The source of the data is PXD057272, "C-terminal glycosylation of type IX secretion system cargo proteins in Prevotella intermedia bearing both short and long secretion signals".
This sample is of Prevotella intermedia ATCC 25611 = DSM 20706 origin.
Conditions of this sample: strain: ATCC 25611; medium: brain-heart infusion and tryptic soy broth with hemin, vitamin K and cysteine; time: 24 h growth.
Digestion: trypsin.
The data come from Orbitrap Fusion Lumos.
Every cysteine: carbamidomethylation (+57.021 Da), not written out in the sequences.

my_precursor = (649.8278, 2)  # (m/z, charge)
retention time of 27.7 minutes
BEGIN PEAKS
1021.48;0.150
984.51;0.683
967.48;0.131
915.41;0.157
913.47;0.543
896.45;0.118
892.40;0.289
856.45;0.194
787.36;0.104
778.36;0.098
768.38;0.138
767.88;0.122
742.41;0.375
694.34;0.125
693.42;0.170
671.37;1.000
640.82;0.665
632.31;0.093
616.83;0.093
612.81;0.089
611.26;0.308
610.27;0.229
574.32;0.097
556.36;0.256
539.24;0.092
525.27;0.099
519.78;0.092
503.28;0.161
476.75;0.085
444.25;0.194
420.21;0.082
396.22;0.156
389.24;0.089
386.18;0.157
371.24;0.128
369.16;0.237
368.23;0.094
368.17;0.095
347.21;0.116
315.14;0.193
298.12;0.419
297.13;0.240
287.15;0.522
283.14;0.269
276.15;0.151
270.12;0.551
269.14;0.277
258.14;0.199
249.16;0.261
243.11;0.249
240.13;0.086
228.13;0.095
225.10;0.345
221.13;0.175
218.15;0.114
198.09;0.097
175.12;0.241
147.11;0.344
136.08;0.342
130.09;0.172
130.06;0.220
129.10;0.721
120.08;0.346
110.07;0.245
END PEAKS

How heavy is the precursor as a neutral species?
The neutral mass is 1297.641 Da, from (m/z − 1.00728) × 2.

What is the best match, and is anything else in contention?
QWAGNAPANIEK
Match confidence: 99%

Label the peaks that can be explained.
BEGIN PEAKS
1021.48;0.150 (?)
984.51;0.683 (y10)
967.48;0.131 (y10-NH3)
915.41;0.157 (?)
913.47;0.543 (y9)
896.45;0.118 (y9-NH3)
892.40;0.289 (b9-H2O)
856.45;0.194 (y8)
787.36;0.104 (?)
778.36;0.098 (b8-H2O)
768.38;0.138 (?)
767.88;0.122 (?)
742.41;0.375 (y7)
694.34;0.125 (?)
693.42;0.170 (?)
671.37;1.000 (y6)
640.82;0.665 (prec-H2O 2+)
632.31;0.093 (?)
616.83;0.093 (?)
612.81;0.089 (?)
611.26;0.308 (b6-NH3)
610.27;0.229 (b6-H2O)
574.32;0.097 (y5)
556.36;0.256 (?)
539.24;0.092 (b5-H2O)
525.27;0.099 (PANIE internal)
519.78;0.092 (?)
503.28;0.161 (y4)
476.75;0.085 (?)
444.25;0.194 (?)
420.21;0.082 (y8-NH3 2+)
396.22;0.156 (PANI internal)
389.24;0.089 (y3)
386.18;0.157 (b3)
371.24;0.128 (?)
369.16;0.237 (b3-NH3)
368.23;0.094 (?)
368.17;0.095 (b3-H2O)
347.21;0.116 (?)
315.14;0.193 (b2)
298.12;0.419 (b2-NH3)
297.13;0.240 (b2-H2O)
287.15;0.522 (a2)
283.14;0.269 (NAP internal)
276.15;0.151 (y2)
270.12;0.551 (?)
269.14;0.277 (?)
258.14;0.199 (y2-H2O)
249.16;0.261 (?)
243.11;0.249 (AGN internal)
240.13;0.086 (APA internal)
228.13;0.095 (NI internal)
225.10;0.345 (?)
221.13;0.175 (?)
218.15;0.114 (?)
198.09;0.097 (?)
175.12;0.241 (?)
147.11;0.344 (y1)
136.08;0.342 (?)
130.09;0.172 (y1-NH3)
130.06;0.220 (?)
129.10;0.721 (y1-H2O)
120.08;0.346 (?)
110.07;0.245 (?)
END PEAKS

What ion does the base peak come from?
m/z 671.37 is y6: the last 6 residues (PANIEK), charge 1+.